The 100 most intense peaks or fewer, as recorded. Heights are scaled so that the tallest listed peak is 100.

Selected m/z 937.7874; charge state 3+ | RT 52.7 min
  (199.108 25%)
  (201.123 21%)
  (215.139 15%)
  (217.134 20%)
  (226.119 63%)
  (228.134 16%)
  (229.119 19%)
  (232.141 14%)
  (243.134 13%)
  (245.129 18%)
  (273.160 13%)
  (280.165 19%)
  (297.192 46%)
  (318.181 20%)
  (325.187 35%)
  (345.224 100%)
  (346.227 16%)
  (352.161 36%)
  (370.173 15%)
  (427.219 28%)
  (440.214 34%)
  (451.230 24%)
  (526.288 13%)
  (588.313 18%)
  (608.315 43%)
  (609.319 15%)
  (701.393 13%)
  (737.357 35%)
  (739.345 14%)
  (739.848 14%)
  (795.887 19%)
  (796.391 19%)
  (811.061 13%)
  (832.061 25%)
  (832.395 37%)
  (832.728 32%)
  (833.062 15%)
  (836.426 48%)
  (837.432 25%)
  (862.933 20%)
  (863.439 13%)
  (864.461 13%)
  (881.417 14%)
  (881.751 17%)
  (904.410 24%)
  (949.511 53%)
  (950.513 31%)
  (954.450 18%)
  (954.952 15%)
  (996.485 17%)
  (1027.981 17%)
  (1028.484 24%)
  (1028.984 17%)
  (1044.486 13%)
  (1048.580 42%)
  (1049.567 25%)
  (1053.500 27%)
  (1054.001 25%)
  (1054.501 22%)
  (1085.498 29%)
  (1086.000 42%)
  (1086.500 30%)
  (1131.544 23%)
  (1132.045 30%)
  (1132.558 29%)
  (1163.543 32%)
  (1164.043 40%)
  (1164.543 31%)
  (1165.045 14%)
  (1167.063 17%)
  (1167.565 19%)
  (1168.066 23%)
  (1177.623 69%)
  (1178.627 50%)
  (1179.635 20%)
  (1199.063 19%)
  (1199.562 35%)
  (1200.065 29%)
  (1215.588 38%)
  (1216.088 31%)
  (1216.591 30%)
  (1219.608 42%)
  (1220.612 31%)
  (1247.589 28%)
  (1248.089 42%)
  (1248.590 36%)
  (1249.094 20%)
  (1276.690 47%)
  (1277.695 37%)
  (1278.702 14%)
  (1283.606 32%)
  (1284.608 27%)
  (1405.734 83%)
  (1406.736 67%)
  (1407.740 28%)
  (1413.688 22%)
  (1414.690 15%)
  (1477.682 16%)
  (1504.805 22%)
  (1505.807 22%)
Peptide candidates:
  GIFPAGVDFTTDLH(cam)SM(ox)GQYIQDGLR (fairly confident, 90%)
Modified residues: carbamidomethylation on H14 and oxidation on M16
Monoisotopic mass: 2810.3334 Da
Mass error: +2.5 ppm
Bond coverage: 13 of 24
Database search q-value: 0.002
Residues whose order the peaks leave open: G1-F3, G6-V7, T10-D12, S15-Q18, Q21-D22, G23-R25
Peak labels: [(345.224, "y3"), (226.119, "internal PAG"), (1248.089, "y22^2 isotope"), (1086.000, "y18^2 isotope"), (1219.608, "y11-CH4SO"), (1164.043, "y20^2 isotope"), (1215.588, "y22-CH4SO^2"), (832.395, "y22^3 isotope"), (1248.590, "y22^2 2nd isotope"), (325.187, "internal PAGV"), (1199.562, "y21^2 isotope"), (440.214, "internal PAGVD"), (1163.543, "y20^2"), (832.728, "y22^3 2nd isotope"), (1283.606, "y11"), (1216.088, "y22-CH4SO^2 isotope"), (1164.543, "y20^2 2nd isotope"), (1220.612, "y11-CH4SO isotope"), (1086.500, "y18^2 2nd isotope"), (1216.591, "y22-CH4SO^2 2nd isotope"), (1132.045, "y20-CH4SO^2 isotope"), (1200.065, "y21^2 2nd isotope"), (1085.498, "y18^2"), (1247.589, "y22^2"), (1053.500, "y18-CH4SO^2"), (1284.608, "y11 isotope"), (1054.001, "y18-CH4SO^2 isotope"), (832.061, "y22^3"), (1028.484, "y17^2 isotope"), (1131.544, "y20-CH4SO^2"), (1168.066, "y21-CH4SO^2 2nd isotope"), (1054.501, "y18-CH4SO^2 2nd isotope"), (1413.688, "y12-CH4SO"), (318.181, "b3"), (1249.094, "y22^2 3rd isotope"), (796.391, "y13^2 isotope"), (1199.063, "y21^2"), (795.887, "y13^2"), (1167.565, "y21-CH4SO^2 isotope"), (588.313, "y5"), (954.450, "y16^2"), (1167.063, "y21-CH4SO^2"), (1028.984, "y17^2 2nd isotope"), (1027.981, "y17^2"), (1477.682, "y12"), (346.227, "y3 isotope"), (228.134, "internal AGV"), (1414.690, "y12-CH4SO isotope"), (833.062, "y22^3 3rd isotope"), (954.952, "y16^2 isotope"), (1165.045, "y20^2 3rd isotope"), (739.848, "y12^2 isotope"), (739.345, "y12^2"), (864.461, "y7"), (701.393, "y6")]

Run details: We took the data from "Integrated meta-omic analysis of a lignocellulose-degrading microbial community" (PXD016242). Sample details: organism: SEM1b microbial consortium (Ruminiclostridium thermocellum, Coprothermobacter proteolyticus, Methanothermobacter thermautotrophicus and others); material: cells from culture; medium: spruce cellulose medium; time: 23 h. Cleaved with trypsin. Precursors were fragmented using HCD; instrument: Q Exactive.